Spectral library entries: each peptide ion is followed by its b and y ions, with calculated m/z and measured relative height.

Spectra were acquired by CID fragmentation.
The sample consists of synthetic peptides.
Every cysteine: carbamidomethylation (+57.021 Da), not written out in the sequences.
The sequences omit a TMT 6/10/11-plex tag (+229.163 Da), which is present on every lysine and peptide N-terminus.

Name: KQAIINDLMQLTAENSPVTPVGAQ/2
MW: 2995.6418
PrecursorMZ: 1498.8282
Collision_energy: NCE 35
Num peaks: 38
471.2562 250 y5
572.3038 160 y6
587.4281 90 b1
715.4867 90 b2
768.4250 260 y8
786.5238 180 b3
855.4570 110 y9
899.6078 300 b4
914.5420 180 b12^2
950.0605 100 b13^2
969.5000 50 y10
1012.6919 270 b5
1014.5818 250 b14^2
1071.6033 410 b15^2
1098.5426 60 y11
1115.1193 490 b16^2
1126.7349 190 b6
1163.6456 30 b17^2
1169.5797 70 y12
1213.1799 609 b18^2
1241.7618 999 b7
1263.7037 430 b19^2
1270.6273 90 y13
1312.2301 60 b20^2
1354.8458 320 b8
1361.7643 579 b21^2
1383.7114 80 y14
1390.2750 170 b22^2
1425.7936 460 b23^2
1485.8864 130 b9
1613.9449 500 b10
1642.8105 30 y16
1727.0289 619 b11
1755.8945 20 y17
1828.0767 310 b12
1870.9215 10 y18
1899.1138 210 b13
1984.9645 10 y19

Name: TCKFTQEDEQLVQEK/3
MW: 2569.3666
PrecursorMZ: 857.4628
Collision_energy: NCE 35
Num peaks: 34
331.2179 20 b1
376.2757 190 y1
424.7569 20 b3^2
487.2976 30 y6^2
498.2910 50 b4^2
505.3183 180 y2
548.8149 60 b5^2
612.8442 130 b6^2
633.3769 519 y3
677.3655 180 b7^2
732.4453 490 y4
734.8790 949 b8^2
799.4003 260 b9^2
845.5294 180 y5
848.5064 70 b3
863.4296 300 b10^2
919.9716 999 b11^2
969.5058 390 b12^2
973.5880 100 y6
995.5748 30 b4
1033.5350 240 b13^2
1040.5699 30 y13^2
1096.6226 30 b5
1098.0564 250 b14^2
1102.6306 270 y7
1120.5853 30 y14^2
1217.6575 70 y8
1224.6812 20 b6
1346.7001 40 y9
1353.7236 20 b7
1468.7506 30 b8
1474.7587 20 y10
1575.8064 10 y11
1597.7932 20 b9

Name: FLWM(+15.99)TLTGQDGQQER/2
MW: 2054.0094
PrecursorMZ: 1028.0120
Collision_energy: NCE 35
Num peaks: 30
304.1616 10 y2
377.2386 200 b1
432.2201 20 y3
459.2072 10 y8^2
490.3227 270 b2
560.2787 20 y4
617.3002 999 y5
676.4020 250 b3
732.3271 100 y6
783.3543 40 y13^2
823.4374 170 b4
839.8963 20 y14^2
860.3857 100 y7
917.4072 290 y8
924.4851 100 b5
1018.4548 220 y9
1037.5691 60 b6
1131.5389 130 y10
1138.6168 140 b7
1195.6383 40 b8
1232.5865 220 y11
1323.6969 50 b9
1379.6219 80 y12
1438.7238 410 b10
1495.7452 10 b11
1565.7013 100 y13
1623.8038 30 b12
1678.7854 70 y14
1751.8624 10 b13
1880.9050 50 b14

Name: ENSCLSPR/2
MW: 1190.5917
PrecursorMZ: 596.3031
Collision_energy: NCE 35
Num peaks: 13
175.1190 70 y1
272.1717 160 y2
359.2128 330 b1
360.1789 60 y6^2
472.2878 140 y4
473.2557 180 b2
560.2878 200 b3
632.3185 80 y5
719.3505 120 y6
720.3184 320 b4
833.3934 899 y7
920.4345 999 b6
1017.4872 130 b7